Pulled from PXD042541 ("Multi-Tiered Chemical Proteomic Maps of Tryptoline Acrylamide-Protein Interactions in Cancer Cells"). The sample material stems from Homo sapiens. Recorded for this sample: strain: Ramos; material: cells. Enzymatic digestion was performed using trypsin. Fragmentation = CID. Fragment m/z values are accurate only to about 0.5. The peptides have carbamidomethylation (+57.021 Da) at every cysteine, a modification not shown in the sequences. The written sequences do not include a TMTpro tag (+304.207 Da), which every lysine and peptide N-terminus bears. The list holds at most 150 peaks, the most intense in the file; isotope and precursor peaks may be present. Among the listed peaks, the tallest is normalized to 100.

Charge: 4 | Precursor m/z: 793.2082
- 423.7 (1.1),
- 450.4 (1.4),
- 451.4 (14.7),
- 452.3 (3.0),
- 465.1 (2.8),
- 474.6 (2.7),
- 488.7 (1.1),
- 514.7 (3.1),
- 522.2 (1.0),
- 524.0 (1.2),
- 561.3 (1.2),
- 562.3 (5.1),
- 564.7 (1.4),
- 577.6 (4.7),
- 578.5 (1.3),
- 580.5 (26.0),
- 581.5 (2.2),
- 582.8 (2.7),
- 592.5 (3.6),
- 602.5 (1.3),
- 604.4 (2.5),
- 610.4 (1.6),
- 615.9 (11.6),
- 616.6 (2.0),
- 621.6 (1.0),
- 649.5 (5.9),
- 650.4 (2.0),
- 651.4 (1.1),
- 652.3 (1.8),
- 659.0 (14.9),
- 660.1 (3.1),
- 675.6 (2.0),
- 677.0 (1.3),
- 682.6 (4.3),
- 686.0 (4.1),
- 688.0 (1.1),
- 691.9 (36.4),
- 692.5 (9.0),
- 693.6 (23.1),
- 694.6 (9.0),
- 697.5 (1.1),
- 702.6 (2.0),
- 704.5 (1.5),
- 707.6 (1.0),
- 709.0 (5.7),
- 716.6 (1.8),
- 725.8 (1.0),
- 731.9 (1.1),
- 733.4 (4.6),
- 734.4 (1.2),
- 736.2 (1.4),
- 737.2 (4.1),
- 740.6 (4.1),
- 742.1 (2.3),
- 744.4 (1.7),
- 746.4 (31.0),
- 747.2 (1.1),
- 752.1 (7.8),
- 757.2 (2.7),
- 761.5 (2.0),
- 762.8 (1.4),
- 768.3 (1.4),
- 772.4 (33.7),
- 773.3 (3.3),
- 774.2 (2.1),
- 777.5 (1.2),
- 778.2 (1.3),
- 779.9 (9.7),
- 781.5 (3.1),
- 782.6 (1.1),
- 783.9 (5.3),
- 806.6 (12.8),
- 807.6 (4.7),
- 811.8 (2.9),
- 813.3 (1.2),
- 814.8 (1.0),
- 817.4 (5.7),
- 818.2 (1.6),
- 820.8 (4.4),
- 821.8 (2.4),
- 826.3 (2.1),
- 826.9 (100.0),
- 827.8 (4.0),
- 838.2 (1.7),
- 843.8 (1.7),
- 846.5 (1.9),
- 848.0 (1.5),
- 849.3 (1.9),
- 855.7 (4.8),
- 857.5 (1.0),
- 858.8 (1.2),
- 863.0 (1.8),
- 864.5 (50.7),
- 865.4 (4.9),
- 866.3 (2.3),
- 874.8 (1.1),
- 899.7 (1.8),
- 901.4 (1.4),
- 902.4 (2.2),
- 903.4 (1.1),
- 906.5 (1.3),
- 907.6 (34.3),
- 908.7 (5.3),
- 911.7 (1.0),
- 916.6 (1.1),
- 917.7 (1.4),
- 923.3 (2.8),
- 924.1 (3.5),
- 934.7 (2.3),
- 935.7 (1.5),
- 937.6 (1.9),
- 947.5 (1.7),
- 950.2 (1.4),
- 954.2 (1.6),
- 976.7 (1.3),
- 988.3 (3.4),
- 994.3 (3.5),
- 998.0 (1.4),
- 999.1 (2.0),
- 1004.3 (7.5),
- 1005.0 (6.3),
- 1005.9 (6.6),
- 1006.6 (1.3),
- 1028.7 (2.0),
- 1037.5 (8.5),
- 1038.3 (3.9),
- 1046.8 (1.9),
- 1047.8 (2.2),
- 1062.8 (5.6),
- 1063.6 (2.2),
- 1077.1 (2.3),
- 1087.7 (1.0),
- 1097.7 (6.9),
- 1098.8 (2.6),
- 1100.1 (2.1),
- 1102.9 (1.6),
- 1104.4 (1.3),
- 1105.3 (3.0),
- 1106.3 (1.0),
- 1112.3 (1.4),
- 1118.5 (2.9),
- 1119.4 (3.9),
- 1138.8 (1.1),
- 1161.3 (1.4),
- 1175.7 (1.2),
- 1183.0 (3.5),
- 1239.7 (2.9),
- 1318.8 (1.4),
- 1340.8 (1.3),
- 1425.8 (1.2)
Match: GLEEITVHNKDEVYQILEK
Match confidence: very high, 99%
Other contenders: none
Chemical formula: C124[13C]21H236N28[15N]6O43
Theoretical neutral mass: 3168.7852 Da
Precursor mass error: +5.8 ppm
Explained intensity: 56%
Bond coverage: 13 of 18
Measured neutral mass: 3168.804 Da
Stretches of unproven order: G1-E3, I5-V7, K10-D11
Peak labels:
826.9	b16+++
864.5	b17+++
691.9	b13+++
907.6	b18+++
746.4	b14+++
580.5	y2
693.6	y3
659.0	b12+++
451.4	y1
806.6	y4
615.9	b11+++
694.6	y3 iso1
1037.5	b13++
1097.7	y6
649.5	b9++
1062.8	y12++
807.6	y4 iso1
733.4	b4
994.3	y11++
452.3	y1 iso1
1098.8	y6 iso1
604.4	b3
934.7	y5
581.5	y2 iso1
935.7	y5 iso1
734.4	b4 iso1